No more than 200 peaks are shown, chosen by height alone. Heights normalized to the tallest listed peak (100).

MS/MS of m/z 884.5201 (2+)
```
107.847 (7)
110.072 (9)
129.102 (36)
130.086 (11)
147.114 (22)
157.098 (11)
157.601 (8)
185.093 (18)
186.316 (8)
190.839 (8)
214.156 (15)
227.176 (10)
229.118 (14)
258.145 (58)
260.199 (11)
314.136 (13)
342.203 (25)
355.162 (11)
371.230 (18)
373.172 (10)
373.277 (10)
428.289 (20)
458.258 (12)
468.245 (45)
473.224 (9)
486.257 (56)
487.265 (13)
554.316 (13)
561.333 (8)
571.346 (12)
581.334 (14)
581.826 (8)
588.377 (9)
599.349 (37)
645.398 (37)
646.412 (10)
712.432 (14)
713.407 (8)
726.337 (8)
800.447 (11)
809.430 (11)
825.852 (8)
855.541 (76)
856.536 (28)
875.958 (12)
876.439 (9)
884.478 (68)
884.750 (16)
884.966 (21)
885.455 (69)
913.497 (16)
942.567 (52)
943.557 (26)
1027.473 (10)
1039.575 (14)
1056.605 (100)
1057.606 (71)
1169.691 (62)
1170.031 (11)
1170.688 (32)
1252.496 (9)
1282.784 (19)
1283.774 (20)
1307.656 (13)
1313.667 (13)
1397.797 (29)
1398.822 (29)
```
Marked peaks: {"129.102": "y1-H2O", "130.086": "y1-NH3", "147.114": "y1", "157.098": "int. SP-CO", "185.093": "int. SP", "227.176": "int. LL", "229.118": "int. LD", "258.145": "b3", "260.199": "y2", "342.203": "int. LLD", "371.230": "b4", "373.277": "y3", "468.245": "b5-H2O", "486.257": "b5", "487.265": "b5 M+1", "571.346": "y5-NH3", "581.334": "b6-H2O", "588.377": "y5", "599.349": "b6", "645.398": "y6", "712.432": "b7", "809.430": "b8-NH3", "855.541": "y8", "913.497": "b9", "942.567": "y9", "1039.575": "y10-NH3", "1056.605": "y10", "1057.606": "y10 M+1", "1169.691": "y11", "1170.688": "y11 M+1", "1282.784": "y12", "1397.797": "y13"}
Leading candidate: SGLLDLLNSPIGSQIIK (high)
Elemental formula: C79H138N20O25
Monoisotopic mass: 1767.0142 Da
Intensity explained: 63%
Bond coverage: 12 of 16
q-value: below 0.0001

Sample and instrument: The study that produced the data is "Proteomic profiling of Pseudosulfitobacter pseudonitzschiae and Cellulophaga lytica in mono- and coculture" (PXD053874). Species listed for the study: Cellulophaga lytica and Pseudosulfitobacter pseudonitzschiae. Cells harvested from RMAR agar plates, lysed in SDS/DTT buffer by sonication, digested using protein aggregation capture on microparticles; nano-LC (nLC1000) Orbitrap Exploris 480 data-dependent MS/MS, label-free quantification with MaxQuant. Experimental condition: material: cells from agar colonies; medium: RMAR agar (1.2% agar). Proteolytic enzyme: trypsin. Setup: Orbitrap Exploris 480, HCD.